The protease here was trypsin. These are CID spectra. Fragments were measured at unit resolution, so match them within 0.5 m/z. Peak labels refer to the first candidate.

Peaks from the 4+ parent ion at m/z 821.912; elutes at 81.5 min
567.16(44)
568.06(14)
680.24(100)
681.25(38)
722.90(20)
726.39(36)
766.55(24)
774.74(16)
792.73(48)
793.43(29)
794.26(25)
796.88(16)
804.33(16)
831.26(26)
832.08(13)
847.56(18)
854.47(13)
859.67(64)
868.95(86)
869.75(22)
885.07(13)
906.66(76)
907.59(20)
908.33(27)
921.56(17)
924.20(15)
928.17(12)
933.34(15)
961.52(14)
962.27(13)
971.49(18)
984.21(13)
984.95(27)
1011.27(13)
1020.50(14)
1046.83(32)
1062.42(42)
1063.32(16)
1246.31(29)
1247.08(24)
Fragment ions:
m/z 567.16: y5
m/z 680.24: y6 +I
m/z 793.43: y7 +I
m/z 908.33: y8 +D
m/z 1011.27: y9 +C
m/z 1062.42: y31^3
m/z 1020.50: b10
m/z 1046.83: b31^3
m/z 906.66: b9 or b27^3
m/z 568.06: y5 M+1
m/z 681.25: y6 M+1
Peptide candidates:
1) VKKPVIAAVNGYALGGGCELAMMCDIIYAGEK, fairly confident
Mods: none | Elemental formula: C145H238N36O42S4 | Bonds covered: 8 of 31 | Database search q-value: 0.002 | Precursor neutral mass: 3283.619 Da